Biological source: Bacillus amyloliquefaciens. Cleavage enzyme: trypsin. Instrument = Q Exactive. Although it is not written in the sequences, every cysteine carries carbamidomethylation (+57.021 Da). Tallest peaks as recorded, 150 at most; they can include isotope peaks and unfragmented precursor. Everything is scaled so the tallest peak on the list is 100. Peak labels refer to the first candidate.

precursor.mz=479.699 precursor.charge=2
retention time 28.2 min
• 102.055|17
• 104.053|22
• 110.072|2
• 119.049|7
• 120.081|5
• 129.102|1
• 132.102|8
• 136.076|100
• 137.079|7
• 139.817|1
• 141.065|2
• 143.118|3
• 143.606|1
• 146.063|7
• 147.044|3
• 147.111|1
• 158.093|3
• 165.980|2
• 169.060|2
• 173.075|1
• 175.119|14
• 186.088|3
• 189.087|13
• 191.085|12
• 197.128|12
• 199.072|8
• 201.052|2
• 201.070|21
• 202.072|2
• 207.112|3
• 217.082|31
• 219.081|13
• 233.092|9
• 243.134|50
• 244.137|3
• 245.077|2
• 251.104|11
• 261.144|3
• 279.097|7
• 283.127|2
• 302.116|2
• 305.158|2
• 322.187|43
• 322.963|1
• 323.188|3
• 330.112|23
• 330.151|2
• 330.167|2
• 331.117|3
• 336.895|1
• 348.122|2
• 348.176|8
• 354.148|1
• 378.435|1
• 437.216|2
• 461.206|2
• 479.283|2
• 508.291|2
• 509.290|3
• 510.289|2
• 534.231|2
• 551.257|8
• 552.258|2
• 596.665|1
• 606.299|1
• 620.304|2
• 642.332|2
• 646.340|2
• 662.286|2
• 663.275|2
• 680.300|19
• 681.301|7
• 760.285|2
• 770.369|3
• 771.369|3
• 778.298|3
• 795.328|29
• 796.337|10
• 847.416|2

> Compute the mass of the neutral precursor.
957.383 Da [(m/z − 1.00728) × 2].

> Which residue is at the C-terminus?
The residue is arginine (R).

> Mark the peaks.
175.119	y1 +R
322.187	y2 +F
437.216	y3 +D
551.257	y4 +N
680.300	y5 +E
795.328	y6 +D
279.097	b2 +YD
158.093	y1-NH3
305.158	y2-NH3
534.231	y4-NH3
662.286	y5-H2O
663.275	y5-NH3
778.298	y6-NH3
251.104	a2
217.082	internal DE-CO
245.077	internal DE
102.055	imm(E)
120.081	imm(F)
136.076	imm(Y)
137.079	imm(Y) 13C
323.188	y2 13C
552.258	y4 13C
681.301	y5 13C
796.337	y6 13C

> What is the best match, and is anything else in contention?
YDENDFR, probability 0.99

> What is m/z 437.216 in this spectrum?
The m/z 437.216 peak is y3, meaning the last 3 residues (DFR), charge 1+.

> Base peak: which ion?
m/z 136.076, ion imm(Y), the immonium ion of tyrosine.

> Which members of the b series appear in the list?
b2.

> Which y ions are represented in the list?
y1, y2, y3, y4, y5 and y6.